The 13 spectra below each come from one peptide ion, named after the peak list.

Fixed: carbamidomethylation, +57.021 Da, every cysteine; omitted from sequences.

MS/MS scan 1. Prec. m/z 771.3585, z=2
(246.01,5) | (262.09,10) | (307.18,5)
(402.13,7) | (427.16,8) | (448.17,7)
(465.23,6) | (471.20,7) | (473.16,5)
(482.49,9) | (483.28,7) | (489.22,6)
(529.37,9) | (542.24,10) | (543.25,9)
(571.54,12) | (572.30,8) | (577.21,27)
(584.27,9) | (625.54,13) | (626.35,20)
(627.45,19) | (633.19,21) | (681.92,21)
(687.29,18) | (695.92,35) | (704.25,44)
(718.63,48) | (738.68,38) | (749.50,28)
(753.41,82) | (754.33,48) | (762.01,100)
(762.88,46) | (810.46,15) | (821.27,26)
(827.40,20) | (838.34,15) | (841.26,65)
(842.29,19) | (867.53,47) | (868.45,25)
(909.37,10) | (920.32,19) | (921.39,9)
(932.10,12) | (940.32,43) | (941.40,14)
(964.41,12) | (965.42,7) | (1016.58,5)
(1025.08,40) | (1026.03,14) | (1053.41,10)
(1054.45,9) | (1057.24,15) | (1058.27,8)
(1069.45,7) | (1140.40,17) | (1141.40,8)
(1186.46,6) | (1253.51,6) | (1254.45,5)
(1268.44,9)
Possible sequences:
1. CIQSLVHACQCR(+10.01) - strong, 90%
Modified residues: a heavy SILAC label on R12
Chemical formula: C54[13C]6H102N18[15N]4O19S3
Precursor error: +5.7 ppm
Matched intensity: 35%
Bonds covered: 8 of 11
Order taken from the database: C1-I2, Q10-R12
Identified fragments: 473.16 y3 | 633.19 y4 | 704.25 y5 | 841.26 y6 | 940.32 y7 | 1053.41 y8 | 1140.40 y9 | 1268.44 y10 | 402.13 b3 | 489.22 b4 | 838.34 b7 | 909.37 b8 | 1069.45 b9 | 471.20 b4-H2O | 584.27 b5-H2O | 821.27 b7-NH3 | 246.01 a2 | 762.01 precursor-H2O^2+ | 842.29 y6 isotope | 941.40 y7 isotope | 1141.40 y9 isotope

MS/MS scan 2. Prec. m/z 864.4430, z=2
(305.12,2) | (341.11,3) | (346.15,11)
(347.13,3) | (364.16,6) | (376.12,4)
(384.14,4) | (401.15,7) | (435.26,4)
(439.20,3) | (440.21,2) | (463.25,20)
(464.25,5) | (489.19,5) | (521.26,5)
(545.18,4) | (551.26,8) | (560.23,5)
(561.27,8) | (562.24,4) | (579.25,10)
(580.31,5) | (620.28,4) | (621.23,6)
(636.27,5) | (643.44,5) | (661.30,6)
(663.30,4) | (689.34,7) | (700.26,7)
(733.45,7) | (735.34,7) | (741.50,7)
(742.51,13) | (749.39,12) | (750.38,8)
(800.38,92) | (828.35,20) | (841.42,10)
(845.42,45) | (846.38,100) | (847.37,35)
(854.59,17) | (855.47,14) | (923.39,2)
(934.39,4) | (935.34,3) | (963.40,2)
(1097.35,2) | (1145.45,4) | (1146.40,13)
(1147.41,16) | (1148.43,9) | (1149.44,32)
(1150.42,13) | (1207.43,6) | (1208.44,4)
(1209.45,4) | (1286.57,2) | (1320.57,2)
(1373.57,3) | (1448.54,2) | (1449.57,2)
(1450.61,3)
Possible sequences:
1. LIQSHPESAEDLQEK(+4.03) - strong, 85%
Modified residues: a SILAC label on K15
Chemical formula: C73H114[2H]4N20O28
Precursor error: +2.3 ppm
Matched intensity: 17%
Bonds covered: 9 of 14
Protein: Spectrin alpha chain, non-erythrocytic 1 (SPTAN1, Q13813)
Order taken from the database: L1-Q3, P6-E7, S8-A9, E14-K15
Identified fragments: 521.26 y4 | 636.27 y5 | 923.39 y8 | 1149.44 y10 | 1286.57 y11 | 1373.57 y12 | 579.25 b5 | 963.40 b9 | 1207.43 b11 | 1320.57 b12 | 1448.54 b13 | 742.51 y13-H2O^2+ | 561.27 b5-H2O | 551.26 a5 | 1150.42 y10 isotope | 1208.44 b11 isotope | 1449.57 b13 isotope

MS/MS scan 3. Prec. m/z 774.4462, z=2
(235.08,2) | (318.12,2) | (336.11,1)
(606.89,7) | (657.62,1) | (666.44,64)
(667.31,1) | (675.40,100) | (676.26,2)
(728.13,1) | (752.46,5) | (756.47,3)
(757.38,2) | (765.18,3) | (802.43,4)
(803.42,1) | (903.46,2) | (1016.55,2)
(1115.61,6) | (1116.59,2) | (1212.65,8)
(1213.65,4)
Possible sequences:
1. TPHPVLTPVAANQAK(+4.03) - strong, 90%
Modified residues: a SILAC label on K15
Chemical formula: C69H110[2H]4N20O20
Precursor error: +0.6 ppm
Matched intensity: 91%
Bonds covered: 6 of 14
Protein: Nuclear pore complex protein Nup214 (NUP214, P35658)
Order taken from the database: T1-P2, P8-K15
Identified fragments: 802.43 y8 | 903.46 y9 | 1016.55 y10 | 1115.61 y11 | 1212.65 y12 | 606.89 y12^2+ | 675.40 y13^2+ | 336.11 b3 | 666.44 y13-H2O^2+ | 318.12 b3-H2O | 803.42 y8 isotope | 1116.59 y11 isotope | 1213.65 y12 isotope

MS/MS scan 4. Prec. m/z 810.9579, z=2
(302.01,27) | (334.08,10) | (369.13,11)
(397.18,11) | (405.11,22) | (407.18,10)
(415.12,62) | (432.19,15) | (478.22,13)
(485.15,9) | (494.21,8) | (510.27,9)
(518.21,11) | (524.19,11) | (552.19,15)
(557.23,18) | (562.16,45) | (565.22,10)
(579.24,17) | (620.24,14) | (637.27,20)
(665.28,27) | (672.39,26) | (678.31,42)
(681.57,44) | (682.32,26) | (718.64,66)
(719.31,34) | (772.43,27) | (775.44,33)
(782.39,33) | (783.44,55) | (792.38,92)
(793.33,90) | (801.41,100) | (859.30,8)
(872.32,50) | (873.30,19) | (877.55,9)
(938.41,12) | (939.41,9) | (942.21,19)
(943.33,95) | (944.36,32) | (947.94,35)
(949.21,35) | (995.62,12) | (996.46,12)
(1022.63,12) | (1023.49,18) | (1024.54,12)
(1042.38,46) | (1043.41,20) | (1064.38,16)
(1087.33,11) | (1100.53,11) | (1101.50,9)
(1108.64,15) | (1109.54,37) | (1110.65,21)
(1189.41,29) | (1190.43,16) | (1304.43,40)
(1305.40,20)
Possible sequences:
1. ALK(+4.03)DFVASIDATYAK(+4.03) - very strong, 99%
Modified residues: a SILAC label on K3 and a SILAC label on K15
Chemical formula: C74H109[2H]8N17O23
Precursor error: +0.1 ppm
Matched intensity: 43%
Bonds covered: 9 of 14
Protein: DNA replication licensing factor MCM3 (MCM3, P25205)
Order taken from the database: S8-I9, A11-K15
Identified fragments: 557.23 y5 | 672.39 y6 | 872.32 y8 | 943.33 y9 | 1042.38 y10 | 1189.41 y11 | 1304.43 y12 | 718.64 y13^2+ | 775.44 y14^2+ | 432.19 b4 | 579.24 b5 | 678.31 b6 | 949.21 b9 | 1064.38 b10 | 415.12 b4-NH3 | 562.16 b5-NH3 | 873.30 y8 isotope | 944.36 y9 isotope | 1043.41 y10 isotope | 1190.43 y11 isotope | 1305.40 y12 isotope

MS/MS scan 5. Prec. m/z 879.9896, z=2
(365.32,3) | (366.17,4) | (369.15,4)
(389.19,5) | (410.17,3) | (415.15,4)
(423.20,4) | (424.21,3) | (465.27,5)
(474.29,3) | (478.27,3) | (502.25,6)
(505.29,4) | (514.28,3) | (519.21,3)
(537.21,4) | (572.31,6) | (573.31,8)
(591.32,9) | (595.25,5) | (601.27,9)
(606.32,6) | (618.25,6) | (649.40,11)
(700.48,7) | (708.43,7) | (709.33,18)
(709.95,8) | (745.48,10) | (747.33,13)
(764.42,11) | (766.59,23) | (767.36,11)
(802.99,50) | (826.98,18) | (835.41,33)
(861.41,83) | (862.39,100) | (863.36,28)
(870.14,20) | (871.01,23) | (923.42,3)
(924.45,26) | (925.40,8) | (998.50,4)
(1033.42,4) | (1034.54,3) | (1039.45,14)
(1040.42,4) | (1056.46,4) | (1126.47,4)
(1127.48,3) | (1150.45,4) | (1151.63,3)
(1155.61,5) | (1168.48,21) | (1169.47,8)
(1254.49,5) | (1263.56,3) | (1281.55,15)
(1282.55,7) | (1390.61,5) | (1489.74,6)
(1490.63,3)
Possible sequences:
1. ILDK(+8.01)LEDYQQK(+8.01)VDK(+8.01) - very strong, 99%
Modified residues: a heavy SILAC label on K4, a heavy SILAC label on K11 and a heavy SILAC label on K14
Chemical formula: C59[13C]18H127N13[15N]6O26
Precursor error: +1.2 ppm
Matched intensity: 41%
Bonds covered: 11 of 13
Protein: Nuclear pore complex protein Nup160 (NUP160, Q12769)
Order taken from the database: I1-D3
Identified fragments: 369.15 y3 | 505.29 y4 | 924.45 y7 | 1039.45 y8 | 1168.48 y9 | 1281.55 y10 | 709.33 y11^2+ | 478.27 b4 | 591.32 b5 | 835.41 b7 | 998.50 b8 | 1126.47 b9 | 1254.49 b10 | 1390.61 b11 | 1489.74 b12 | 745.48 b12^2+ | 802.99 b13^2+ | 1150.45 y9-H2O | 1263.56 y10-H2O | 573.31 b5-H2O | 871.01 precursor-H2O^2+ | 925.40 y7 isotope | 1040.42 y8 isotope | 1127.48 b9 isotope | 1151.63 y9-H2O isotope | 1169.47 y9 isotope | 1282.55 y10 isotope | 1490.63 b12 isotope

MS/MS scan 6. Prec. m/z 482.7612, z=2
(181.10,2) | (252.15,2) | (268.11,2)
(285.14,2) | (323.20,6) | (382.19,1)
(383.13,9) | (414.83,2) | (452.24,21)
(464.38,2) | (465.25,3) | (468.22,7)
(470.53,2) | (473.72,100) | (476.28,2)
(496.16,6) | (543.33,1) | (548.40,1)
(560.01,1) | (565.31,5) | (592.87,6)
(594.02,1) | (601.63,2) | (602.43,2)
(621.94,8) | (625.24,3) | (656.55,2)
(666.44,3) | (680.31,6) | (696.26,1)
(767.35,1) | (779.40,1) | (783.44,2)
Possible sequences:
1. QGVDIEAAR(+6.02) - very strong, 99%
Modified residues: a heavy SILAC label on R9
Chemical formula: C33[13C]6H67N13O15
Precursor error: -0.2 ppm
Matched intensity: 74%
Bonds covered: 6 of 8
Protein: Protein phosphatase 1 regulatory subunit 12A (PPP1R12A, O14974)
Order taken from the database: Q1-V3
Identified fragments: 181.10 y1 | 252.15 y2 | 323.20 y3 | 452.24 y4 | 565.31 y5 | 680.31 y6 | 383.13 b4-NH3 | 496.16 b5-NH3 | 625.24 b6-NH3 | 473.72 precursor-H2O^2+

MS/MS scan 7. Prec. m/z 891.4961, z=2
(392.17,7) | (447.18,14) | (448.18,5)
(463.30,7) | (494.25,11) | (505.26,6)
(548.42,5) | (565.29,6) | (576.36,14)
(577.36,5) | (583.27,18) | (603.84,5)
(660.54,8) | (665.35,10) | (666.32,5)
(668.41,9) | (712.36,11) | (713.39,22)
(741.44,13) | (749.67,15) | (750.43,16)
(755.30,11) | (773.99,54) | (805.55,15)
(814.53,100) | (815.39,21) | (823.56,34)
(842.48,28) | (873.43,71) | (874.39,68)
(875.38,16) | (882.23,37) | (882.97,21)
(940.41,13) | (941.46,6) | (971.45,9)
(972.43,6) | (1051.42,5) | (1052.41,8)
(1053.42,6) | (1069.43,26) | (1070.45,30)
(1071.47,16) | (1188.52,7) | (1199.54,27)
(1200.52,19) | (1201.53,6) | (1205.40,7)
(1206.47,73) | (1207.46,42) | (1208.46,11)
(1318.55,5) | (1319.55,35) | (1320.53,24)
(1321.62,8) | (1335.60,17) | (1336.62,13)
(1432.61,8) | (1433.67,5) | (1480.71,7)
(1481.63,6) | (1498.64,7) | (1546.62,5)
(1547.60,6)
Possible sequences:
1. VK(+8.01)NIIHEEVEK(+8.01)YEK(+8.01) - very strong, 99%
Modified residues: a heavy SILAC label on K2, a heavy SILAC label on K11 and a heavy SILAC label on K14
Chemical formula: C61[13C]18H128N14[15N]6O25
Precursor error: -0.5 ppm
Matched intensity: 67%
Bonds covered: 12 of 13
Protein: Interferon-induced GTP-binding protein Mx2 (MX2, P20592)
Order taken from the database: V1-K2
Identified fragments: 447.18 y3 | 583.27 y4 | 712.36 y5 | 940.41 y7 | 1069.43 y8 | 1206.47 y9 | 603.84 y9^2+ | 1319.55 y10 | 660.54 y10^2+ | 1432.61 y11 | 1546.62 y12 | 773.99 y12^2+ | 463.30 b4 | 576.36 b5 | 713.39 b6 | 842.48 b7 | 971.45 b8 | 1070.45 b9 | 1199.54 b10 | 1335.60 b11 | 668.41 b11^2+ | 1498.64 b12 | 814.53 b13^2+ | 565.29 y4-H2O | 1051.42 y8-H2O | 1188.52 y9-H2O | 1318.55 b11-NH3 | 1480.71 b12-H2O | 548.42 a5 | 1052.41 y8-NH3 or b9-H2O | 882.23 precursor-H2O^2+ | 448.18 y3 isotope | 577.36 b5 isotope | 941.46 y7 isotope | 972.43 b8 isotope | 1071.47 b9 isotope | 1200.52 b10 isotope | 1207.46 y9 isotope | 1320.53 y10 isotope | 1336.62 b11 isotope | 1433.67 y11 isotope | 1547.60 y12 isotope

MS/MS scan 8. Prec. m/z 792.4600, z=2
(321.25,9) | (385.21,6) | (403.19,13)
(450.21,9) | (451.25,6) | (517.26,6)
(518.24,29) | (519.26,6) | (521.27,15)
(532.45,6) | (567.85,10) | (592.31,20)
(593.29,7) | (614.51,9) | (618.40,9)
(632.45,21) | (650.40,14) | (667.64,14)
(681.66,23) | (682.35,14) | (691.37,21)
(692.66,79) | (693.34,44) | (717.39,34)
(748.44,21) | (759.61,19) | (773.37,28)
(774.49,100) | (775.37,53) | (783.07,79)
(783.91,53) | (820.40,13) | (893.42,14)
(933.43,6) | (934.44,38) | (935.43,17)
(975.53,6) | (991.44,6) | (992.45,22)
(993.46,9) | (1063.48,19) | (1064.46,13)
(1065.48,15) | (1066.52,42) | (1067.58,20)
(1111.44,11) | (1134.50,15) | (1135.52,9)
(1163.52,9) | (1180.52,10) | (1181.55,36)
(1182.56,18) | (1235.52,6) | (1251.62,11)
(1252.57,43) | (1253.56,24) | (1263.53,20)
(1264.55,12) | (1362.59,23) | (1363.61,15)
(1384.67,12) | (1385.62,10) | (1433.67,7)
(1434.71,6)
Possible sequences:
1. AQK(+4.03)ADK(+4.03)NEVAAEVAK(+4.03) - very strong, 99%
Modified residues: a SILAC label on K3, a SILAC label on K6 and a SILAC label on K15
Chemical formula: C66H102[2H]12N20O24
Precursor error: -0.9 ppm
Matched intensity: 65%
Bonds covered: 13 of 14
Protein: Methionine--tRNA ligase, cytoplasmic (MARS1, P56192)
Order taken from the database: A1-Q2
Identified fragments: 321.25 y3 | 450.21 y4 | 521.27 y5 | 592.31 y6 | 691.37 y7 | 820.40 y8 | 934.44 y9 | 1066.52 y10 | 1181.55 y11 | 1252.57 y12 | 1384.67 y13 | 692.66 y13^2+ | 403.19 b4 | 518.24 b5 | 650.40 b6 | 893.42 b8 | 992.45 b9 | 1063.48 b10 | 532.45 b10^2+ | 1134.50 b11 | 567.85 b11^2+ | 1263.53 b12 | 1362.59 b13 | 1433.67 b14 | 717.39 b14^2+ | 1163.52 y11-H2O | 385.21 b4-H2O | 975.53 b9-NH3 | 632.45 b12^2+ or b6-H2O | 783.07 precursor-H2O^2+ | 519.26 b5 isotope | 593.29 y6 isotope | 935.43 y9 isotope | 993.46 b9 isotope | 1064.46 b10 isotope | 1067.58 y10 isotope | 1135.52 b11 isotope | 1182.56 y11 isotope | 1253.56 y12 isotope | 1264.55 b12 isotope | 1363.61 b13 isotope | 1385.62 y13 isotope | 1434.71 b14 isotope

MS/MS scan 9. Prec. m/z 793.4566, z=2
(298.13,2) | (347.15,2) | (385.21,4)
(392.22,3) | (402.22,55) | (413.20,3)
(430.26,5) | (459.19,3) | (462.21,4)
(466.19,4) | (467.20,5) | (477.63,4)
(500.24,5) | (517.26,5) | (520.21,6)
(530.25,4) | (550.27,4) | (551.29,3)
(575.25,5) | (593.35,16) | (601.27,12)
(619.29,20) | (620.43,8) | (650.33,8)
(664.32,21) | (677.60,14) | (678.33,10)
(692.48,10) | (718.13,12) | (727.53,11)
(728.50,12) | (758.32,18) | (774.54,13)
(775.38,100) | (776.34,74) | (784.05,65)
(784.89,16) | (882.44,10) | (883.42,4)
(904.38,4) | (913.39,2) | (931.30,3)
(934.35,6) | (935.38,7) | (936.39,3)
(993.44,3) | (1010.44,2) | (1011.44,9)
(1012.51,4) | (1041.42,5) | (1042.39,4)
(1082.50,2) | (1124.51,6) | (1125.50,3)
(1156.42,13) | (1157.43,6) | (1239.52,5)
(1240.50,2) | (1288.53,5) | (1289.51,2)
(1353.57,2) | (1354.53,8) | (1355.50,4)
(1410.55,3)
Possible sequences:
1. VK(+4.03)DDIESLHDK(+4.03)FK(+4.03) - strong, 90%
Modified residues: a SILAC label on K2, a SILAC label on K11 and a SILAC label on K13
Chemical formula: C70H100[2H]12N18O23
Precursor error: +5.4 ppm
Matched intensity: 33%
Bonds covered: 10 of 12
Protein: Cytoplasmic dynein 1 heavy chain 1 (DYNC1H1, Q14204)
Order taken from the database: V1-K2, S7-L8
Identified fragments: 298.13 y2 | 430.26 y3 | 882.44 y7 | 1011.44 y8 | 1124.51 y9 | 1239.52 y10 | 1354.53 y11 | 677.60 y11^2+ | 347.15 b3 | 462.21 b4 | 575.25 b5 | 904.38 b8 | 1041.42 b9 | 1156.42 b10 | 1288.53 b11 | 718.13 b12^2+ | 413.20 y3-NH3 | 664.32 y5-H2O | 993.44 y8-H2O | 784.05 precursor-H2O^2+ | 883.42 y7 isotope | 1012.51 y8 isotope | 1042.39 b9 isotope | 1125.50 y9 isotope | 1157.43 b10 isotope | 1240.50 y10 isotope | 1289.51 b11 isotope | 1355.50 y11 isotope

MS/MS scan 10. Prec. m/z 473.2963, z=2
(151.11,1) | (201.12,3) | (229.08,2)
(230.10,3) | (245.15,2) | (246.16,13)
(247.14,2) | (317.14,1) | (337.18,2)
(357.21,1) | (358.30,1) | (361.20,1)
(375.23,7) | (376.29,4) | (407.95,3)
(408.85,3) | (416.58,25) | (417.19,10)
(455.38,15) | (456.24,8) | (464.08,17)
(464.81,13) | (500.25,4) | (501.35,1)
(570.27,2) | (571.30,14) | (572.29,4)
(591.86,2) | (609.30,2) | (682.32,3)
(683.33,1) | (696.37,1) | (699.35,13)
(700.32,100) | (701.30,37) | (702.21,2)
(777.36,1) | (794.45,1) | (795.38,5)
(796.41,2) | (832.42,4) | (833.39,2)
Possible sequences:
1. LK(+4.03)EAYSVK(+4.03) - very strong, 99%
Modified residues: a SILAC label on K2 and a SILAC label on K8
Chemical formula: C43H64[2H]8N10O13
Precursor error: -0.2 ppm
Matched intensity: 73%
Bonds covered: 7 of 7
Protein: Pre-mRNA-processing-splicing factor 8 (PRPF8, Q6P2Q9)
Order taken from the database: none
Identified fragments: 151.11 y1 | 337.18 y3 | 500.25 y4 | 571.30 y5 | 700.32 y6 | 832.42 y7 | 416.58 y7^2+ | 246.16 b2 | 375.23 b3 | 609.30 b5 | 696.37 b6 | 795.38 b7 | 682.32 y6-H2O | 357.21 b3-H2O | 777.36 b7-H2O | 464.08 precursor-H2O^2+ | 501.35 y4 isotope | 572.29 y5 isotope | 701.30 y6 isotope | 796.41 b7 isotope | 833.39 y7 isotope

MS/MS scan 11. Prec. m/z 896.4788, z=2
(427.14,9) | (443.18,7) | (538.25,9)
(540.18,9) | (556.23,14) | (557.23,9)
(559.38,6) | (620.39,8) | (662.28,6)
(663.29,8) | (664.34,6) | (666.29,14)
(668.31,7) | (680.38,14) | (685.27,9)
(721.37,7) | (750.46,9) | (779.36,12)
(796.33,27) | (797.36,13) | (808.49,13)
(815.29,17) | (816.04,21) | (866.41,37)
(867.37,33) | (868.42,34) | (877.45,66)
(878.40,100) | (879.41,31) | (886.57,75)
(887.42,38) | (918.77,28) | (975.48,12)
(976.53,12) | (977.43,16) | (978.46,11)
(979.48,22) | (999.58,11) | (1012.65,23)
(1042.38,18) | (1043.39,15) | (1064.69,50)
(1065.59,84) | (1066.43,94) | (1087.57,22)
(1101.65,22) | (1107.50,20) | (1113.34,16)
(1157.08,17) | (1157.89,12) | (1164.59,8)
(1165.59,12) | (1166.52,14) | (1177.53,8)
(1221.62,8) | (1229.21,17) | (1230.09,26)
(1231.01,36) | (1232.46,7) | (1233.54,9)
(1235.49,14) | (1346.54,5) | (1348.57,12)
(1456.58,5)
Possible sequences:
1. QTDVLQQLSIQMANAK(+4.03) - strong, 90%
Modified residues: a SILAC label on K16
Chemical formula: C75H126[2H]4N22O26S
Precursor error: -3.8 ppm
Matched intensity: 16%
Bonds covered: 9 of 15
Protein: Cytoplasmic dynein 1 heavy chain 1 (DYNC1H1, Q14204)
Order taken from the database: Q1-V4, M12-A13, N14-K16
Identified fragments: 538.25 y5 | 666.29 y6 | 779.36 y7 | 866.41 y8 | 979.48 y9 | 1107.50 y10 | 1235.49 y11 | 1348.57 y12 | 685.27 b6 | 1456.58 b13 | 427.14 b4-NH3 | 540.18 b5-NH3 | 668.31 b6-NH3 | 796.33 b7-NH3 | 797.36 b7-NH3 isotope

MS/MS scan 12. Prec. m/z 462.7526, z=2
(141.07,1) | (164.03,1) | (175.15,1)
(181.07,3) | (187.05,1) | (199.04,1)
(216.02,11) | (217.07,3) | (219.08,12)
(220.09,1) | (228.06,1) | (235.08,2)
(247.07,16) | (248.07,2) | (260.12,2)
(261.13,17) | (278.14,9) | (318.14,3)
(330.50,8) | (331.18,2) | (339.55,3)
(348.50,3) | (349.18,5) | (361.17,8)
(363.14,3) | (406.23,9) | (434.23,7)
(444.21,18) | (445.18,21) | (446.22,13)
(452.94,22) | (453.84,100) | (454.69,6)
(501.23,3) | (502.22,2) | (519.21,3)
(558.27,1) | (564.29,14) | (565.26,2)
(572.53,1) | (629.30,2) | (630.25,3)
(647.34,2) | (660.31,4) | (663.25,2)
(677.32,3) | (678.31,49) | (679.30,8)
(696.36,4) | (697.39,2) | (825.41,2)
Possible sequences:
1. VFNTGGAPR(+6.02) - very strong, 99%
Modified residues: a heavy SILAC label on R9
Chemical formula: C34[13C]6H63N13O12
Precursor error: -1.5 ppm
Matched intensity: 77%
Bonds covered: 7 of 8
Protein: Multifunctional protein CAD (CAD, P27708)
Order taken from the database: T4-G5
Identified fragments: 181.07 y1 | 278.14 y2 | 349.18 y3 | 406.23 y4 | 564.29 y6 | 678.31 y7 | 339.55 y7^2+ | 825.41 y8 | 247.07 b2 | 361.17 b3 | 519.21 b5 | 647.34 b7 | 261.13 y2-NH3 | 331.18 y3-H2O | 660.31 y7-H2O | 444.21 b4-H2O | 445.18 b4-NH3 | 501.23 b5-H2O | 558.27 b6-H2O | 629.30 b7-H2O | 630.25 b7-NH3 | 219.08 a2 | 434.23 a4 | 453.84 precursor-H2O^2+ | 565.26 y6 isotope | 679.30 y7 isotope

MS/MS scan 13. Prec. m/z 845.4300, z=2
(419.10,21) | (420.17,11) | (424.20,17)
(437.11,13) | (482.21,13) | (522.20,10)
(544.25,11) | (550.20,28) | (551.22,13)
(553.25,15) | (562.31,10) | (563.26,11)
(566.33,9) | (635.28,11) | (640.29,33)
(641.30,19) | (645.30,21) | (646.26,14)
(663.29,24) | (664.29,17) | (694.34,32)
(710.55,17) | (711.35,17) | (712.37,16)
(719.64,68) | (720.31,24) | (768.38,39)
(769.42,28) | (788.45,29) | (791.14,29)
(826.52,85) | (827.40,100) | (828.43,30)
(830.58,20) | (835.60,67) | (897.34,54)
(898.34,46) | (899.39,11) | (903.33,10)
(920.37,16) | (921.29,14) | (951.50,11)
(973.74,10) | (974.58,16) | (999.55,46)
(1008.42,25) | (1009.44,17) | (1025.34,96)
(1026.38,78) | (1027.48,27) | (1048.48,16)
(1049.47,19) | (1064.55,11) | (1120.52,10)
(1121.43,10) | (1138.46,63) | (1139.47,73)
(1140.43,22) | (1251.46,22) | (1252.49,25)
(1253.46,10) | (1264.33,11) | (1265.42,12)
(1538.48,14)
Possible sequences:
1. YSWLLQEQSETATK(+6.02) - strong, 85%
Modified residues: a heavy SILAC label on K14
Chemical formula: C69[13C]6H114N18O26
Precursor error: +6.0 ppm
Matched intensity: 14%
Bonds covered: 7 of 13
Protein: Interferon-induced GTP-binding protein Mx2 (MX2, P20592)
Order taken from the database: Y1-S2, S9-K14
Identified fragments: 720.31 y12^2+ | 437.11 b3 | 550.20 b4 | 663.29 b5 | 791.14 b6 | 920.37 b7 | 1048.48 b8 | 419.10 b3-H2O | 645.30 b5-H2O | 903.33 b7-NH3 | 522.20 a4 | 635.28 a5 | 551.22 b4 isotope

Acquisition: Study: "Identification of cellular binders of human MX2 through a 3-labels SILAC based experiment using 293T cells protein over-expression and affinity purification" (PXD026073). Sample source (organism): Homo sapiens. The protease here was trypsin. The instrument was LTQ Orbitrap Velos. Low-resolution MS/MS; allow 0.5 m/z on fragment masses.